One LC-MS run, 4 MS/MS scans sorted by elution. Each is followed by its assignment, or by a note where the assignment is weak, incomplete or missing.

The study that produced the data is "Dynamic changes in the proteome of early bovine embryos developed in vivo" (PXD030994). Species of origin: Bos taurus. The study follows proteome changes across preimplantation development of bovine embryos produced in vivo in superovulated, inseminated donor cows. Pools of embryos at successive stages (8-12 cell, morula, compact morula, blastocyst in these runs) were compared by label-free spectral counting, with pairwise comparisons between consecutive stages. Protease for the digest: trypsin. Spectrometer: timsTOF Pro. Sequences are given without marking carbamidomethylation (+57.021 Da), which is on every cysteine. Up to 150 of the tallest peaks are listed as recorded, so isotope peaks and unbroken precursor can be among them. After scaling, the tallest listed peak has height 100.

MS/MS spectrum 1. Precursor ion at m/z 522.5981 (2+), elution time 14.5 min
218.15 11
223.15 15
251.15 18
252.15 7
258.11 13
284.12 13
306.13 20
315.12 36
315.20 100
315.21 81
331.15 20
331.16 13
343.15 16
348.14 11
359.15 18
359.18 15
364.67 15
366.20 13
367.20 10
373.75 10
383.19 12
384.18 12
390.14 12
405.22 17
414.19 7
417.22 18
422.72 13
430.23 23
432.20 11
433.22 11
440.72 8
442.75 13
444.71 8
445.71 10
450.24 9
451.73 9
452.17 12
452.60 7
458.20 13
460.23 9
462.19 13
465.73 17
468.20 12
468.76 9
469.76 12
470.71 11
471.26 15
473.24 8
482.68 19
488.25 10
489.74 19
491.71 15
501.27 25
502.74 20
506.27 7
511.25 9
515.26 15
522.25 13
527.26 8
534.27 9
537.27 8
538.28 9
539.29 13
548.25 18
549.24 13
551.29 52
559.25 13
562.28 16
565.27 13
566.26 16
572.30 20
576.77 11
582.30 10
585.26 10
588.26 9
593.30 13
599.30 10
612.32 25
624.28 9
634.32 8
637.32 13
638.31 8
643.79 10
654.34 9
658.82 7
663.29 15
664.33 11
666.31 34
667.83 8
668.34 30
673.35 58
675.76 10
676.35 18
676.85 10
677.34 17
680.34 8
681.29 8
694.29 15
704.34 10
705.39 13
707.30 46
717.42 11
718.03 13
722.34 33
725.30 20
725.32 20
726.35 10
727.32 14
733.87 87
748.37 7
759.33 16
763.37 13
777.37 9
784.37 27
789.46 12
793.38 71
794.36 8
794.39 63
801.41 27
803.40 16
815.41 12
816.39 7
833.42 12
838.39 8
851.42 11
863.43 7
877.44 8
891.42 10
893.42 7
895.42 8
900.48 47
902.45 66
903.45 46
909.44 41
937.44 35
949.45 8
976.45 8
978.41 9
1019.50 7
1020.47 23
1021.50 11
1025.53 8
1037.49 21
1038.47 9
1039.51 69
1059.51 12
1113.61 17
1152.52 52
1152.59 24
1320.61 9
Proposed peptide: no reliable match

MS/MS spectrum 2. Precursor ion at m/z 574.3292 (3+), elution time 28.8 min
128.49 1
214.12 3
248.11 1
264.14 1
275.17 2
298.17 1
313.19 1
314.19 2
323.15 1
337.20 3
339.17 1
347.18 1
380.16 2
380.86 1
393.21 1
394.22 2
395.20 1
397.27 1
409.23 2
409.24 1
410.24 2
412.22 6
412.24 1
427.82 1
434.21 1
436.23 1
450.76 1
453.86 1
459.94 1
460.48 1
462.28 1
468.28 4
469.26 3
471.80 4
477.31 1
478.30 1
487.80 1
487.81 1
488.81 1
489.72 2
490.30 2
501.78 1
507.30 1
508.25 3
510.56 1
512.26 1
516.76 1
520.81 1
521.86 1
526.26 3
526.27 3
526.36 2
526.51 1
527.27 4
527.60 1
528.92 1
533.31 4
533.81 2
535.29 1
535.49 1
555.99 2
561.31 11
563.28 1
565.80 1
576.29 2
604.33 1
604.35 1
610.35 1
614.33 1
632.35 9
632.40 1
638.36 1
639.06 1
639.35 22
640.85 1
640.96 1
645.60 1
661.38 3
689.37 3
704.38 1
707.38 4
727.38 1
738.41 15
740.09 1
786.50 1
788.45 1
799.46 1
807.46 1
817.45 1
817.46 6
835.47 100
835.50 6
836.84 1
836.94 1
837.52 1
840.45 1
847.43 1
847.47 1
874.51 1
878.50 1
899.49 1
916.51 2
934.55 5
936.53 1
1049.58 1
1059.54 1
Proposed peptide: no peptide assigned

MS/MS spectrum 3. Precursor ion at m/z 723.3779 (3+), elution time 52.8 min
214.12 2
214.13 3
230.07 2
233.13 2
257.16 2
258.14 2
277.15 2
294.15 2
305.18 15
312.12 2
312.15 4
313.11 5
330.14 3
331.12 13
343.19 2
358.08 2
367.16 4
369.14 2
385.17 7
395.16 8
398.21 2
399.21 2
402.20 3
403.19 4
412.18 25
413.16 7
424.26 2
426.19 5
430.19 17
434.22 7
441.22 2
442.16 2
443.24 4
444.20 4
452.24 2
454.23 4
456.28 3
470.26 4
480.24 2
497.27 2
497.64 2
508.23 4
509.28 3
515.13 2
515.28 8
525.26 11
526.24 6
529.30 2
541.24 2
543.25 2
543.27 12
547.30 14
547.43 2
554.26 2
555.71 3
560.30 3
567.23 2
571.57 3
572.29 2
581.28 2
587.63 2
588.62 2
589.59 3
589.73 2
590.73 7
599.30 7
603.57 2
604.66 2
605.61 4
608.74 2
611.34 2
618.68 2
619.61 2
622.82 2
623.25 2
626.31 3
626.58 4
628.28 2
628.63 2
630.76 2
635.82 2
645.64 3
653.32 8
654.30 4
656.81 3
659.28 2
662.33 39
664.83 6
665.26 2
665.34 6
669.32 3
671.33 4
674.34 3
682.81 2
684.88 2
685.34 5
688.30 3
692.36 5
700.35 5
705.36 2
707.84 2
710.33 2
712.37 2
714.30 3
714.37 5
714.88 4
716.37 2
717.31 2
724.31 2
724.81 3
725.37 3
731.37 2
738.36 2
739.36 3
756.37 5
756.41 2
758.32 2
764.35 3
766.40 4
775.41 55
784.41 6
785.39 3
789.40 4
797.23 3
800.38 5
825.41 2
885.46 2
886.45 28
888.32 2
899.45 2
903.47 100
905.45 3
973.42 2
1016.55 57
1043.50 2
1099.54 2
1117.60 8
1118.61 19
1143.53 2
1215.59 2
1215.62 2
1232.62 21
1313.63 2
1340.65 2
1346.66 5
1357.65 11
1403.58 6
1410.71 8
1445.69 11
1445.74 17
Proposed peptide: none found

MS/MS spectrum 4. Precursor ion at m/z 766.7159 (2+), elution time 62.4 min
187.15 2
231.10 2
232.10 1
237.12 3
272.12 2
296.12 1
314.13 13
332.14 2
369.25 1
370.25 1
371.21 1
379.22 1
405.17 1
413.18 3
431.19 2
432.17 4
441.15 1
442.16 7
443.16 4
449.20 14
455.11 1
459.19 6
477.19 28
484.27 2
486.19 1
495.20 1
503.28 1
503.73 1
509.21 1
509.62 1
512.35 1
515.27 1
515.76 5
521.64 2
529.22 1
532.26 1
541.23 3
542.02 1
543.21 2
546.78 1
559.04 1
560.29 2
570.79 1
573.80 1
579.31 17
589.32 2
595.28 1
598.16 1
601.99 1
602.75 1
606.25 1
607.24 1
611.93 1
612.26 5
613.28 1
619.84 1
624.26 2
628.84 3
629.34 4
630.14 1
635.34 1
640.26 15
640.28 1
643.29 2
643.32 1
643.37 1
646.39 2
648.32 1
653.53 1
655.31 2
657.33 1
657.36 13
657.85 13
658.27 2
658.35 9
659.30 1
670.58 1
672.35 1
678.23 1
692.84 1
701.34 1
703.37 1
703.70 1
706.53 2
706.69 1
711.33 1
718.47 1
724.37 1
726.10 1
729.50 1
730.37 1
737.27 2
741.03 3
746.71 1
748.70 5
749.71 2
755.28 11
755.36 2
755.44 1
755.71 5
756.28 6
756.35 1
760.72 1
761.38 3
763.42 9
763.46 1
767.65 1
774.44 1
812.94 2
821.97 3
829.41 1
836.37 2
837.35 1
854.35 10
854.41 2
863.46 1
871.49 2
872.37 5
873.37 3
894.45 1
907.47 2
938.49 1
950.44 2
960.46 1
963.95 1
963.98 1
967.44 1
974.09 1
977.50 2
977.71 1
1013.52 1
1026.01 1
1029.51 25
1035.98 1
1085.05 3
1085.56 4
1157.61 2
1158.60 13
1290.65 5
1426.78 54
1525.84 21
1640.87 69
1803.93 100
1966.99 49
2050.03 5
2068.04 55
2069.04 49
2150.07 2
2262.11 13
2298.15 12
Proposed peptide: unidentified